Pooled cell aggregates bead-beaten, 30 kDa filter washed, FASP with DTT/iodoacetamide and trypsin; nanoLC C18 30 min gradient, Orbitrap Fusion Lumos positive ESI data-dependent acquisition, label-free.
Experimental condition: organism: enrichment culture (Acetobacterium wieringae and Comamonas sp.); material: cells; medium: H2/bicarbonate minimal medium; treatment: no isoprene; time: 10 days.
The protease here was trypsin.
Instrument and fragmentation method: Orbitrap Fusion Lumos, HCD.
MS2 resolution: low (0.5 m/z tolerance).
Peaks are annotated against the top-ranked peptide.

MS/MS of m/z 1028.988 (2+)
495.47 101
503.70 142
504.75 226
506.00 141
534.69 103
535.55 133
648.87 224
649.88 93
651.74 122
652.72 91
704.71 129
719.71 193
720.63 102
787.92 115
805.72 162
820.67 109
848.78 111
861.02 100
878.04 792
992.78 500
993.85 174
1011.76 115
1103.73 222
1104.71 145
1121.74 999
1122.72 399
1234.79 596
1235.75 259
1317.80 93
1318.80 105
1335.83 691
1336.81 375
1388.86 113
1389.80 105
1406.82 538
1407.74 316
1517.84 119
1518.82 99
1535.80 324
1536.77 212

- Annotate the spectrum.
  y5 (534.69) | y7 (719.71) | y8 (820.67) | y10 (992.78) | y11 (1121.74) | y12 (1234.79) | y13 (1335.83) | y14 (1406.82) | y15 (1535.80) | b6 (651.74) | y11-H2O (1103.73) | y13-H2O (1317.80) | y13-NH3 (1318.80) | y14-H2O (1388.86) | y15-H2O (1517.84) | b8-H2O (805.72) | y7 13C (720.63) | y10 13C (993.85) | y11-H2O 13C (1104.71) | y11 13C (1122.72) | y12 13C (1235.75) | y13 13C (1336.81) | y14-H2O 13C (1389.80) | y14 13C (1407.74) | y15-H2O 13C (1518.82) | y15 13C (1536.77)

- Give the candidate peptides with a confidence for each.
  LTSGYEATIEDGTANTNTAK
Probability correct: 0.99